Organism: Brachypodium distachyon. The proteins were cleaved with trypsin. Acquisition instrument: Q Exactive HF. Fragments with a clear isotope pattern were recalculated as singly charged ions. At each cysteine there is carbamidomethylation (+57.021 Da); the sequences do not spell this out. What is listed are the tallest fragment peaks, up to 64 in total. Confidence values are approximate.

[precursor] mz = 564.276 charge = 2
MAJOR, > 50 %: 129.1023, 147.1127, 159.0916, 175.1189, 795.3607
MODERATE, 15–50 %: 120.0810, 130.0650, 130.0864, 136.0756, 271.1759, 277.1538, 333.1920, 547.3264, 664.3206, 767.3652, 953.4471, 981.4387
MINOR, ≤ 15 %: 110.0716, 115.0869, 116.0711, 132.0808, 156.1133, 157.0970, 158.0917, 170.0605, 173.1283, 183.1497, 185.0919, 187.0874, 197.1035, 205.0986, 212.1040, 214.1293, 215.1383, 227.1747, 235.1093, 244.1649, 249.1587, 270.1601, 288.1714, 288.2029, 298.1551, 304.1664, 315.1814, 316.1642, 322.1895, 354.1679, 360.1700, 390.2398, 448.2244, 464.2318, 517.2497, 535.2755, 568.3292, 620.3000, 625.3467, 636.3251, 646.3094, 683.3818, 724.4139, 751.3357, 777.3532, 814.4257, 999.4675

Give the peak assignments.
147.11	y1 +K
333.19	y2 +W
464.23	y3 +M
214.13	b2 +GR
664.32	b5 +YWT
795.36	b6 +M
981.44	b7 +W
129.10	y1-H2O
130.09	y1-NH3
315.18	y2-H2O
316.16	y2-NH3
197.10	b2-NH3
360.17	b3-NH3
646.31	b5-H2O
777.35	b6-H2O
636.33	a5
767.37	a6
953.45	a7
136.08	Y immonium
159.09	W immonium

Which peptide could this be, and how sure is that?
GRYWTMWK (95%)

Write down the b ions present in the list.
b2, b5, b6 and b7.

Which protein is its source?
Ribulose bisphosphate carboxylase small subunit, chloroplastic (LOC100825888, I1IWH6), residues 111 to 118 (shared; other genes: 3).